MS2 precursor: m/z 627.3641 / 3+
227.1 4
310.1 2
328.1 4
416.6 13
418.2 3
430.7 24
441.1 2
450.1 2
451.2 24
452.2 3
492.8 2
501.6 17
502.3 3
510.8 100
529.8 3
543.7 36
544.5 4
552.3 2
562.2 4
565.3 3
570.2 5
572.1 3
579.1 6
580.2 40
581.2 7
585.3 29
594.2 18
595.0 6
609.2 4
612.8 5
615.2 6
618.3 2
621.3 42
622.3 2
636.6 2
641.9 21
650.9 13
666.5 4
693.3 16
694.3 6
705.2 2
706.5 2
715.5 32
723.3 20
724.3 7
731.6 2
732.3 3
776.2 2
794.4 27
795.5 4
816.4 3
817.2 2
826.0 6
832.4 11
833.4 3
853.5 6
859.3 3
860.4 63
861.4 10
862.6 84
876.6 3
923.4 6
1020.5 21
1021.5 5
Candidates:
1. [+304.2071]-LFTGHPETLEK[+304.2071] | 0.99
Formula: C74[13C]14H140N16[15N]4O24 | Mass error: +0.2 ppm | Matched intensity: 75% | Cleavages seen: 9 of 10 | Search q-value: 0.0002 | Taxon: Equus caballus | Stretches of unproven order: T3-G4
Ions assigned: 510.8 y6²⁺, 860.4 b5, 621.3 precursor-H2O³⁺, 580.2 y2, 543.7 b7²⁺, 715.5 b10²⁺, 585.3 b8-H2O²⁺, 794.4 y4, 430.7 b5²⁺, 451.2 y1, 1020.5 y6, 641.9 b9-H2O²⁺, 723.3 b4, 594.2 b8²⁺, 501.6 y6-H2O²⁺, 693.3 y3, 650.9 b9²⁺, 832.4 a5, 861.4 b5 iso1, 581.2 y2 iso1, 724.3 b4 iso1, 694.3 y3 iso1, 579.1 y7²⁺, 923.4 y5, 1021.5 y6 iso1, 795.5 y4 iso1, 565.3 b2, 418.2 b1, 452.2 y1 iso1

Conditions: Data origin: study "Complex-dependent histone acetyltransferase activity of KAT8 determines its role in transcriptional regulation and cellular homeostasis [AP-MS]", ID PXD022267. This one is from Homo sapiens. Anti-FLAG M2 immunoprecipitation from THP-1 lysates, on-bead LysC/trypsin digestion, TMTpro 16-plex labelling, high-pH reversed-phase fractionation into superfractions; nanoAcquity UPLC, 50 cm EasySpray column, Orbitrap Fusion Lumos SPS-MS3. The sample: strain: THP-1; material: cells, anti-FLAG immunoprecipitate; treatment: anti-FLAG pull-down; mixed bait: parental, FLAG-KANSL2, FLAG-KANSL3, FLAG-KAT8. Proteins were proteolysed with trypsin. Measured on Orbitrap Fusion Lumos (CID). Low-resolution MS/MS; allow 0.5 m/z on fragment masses.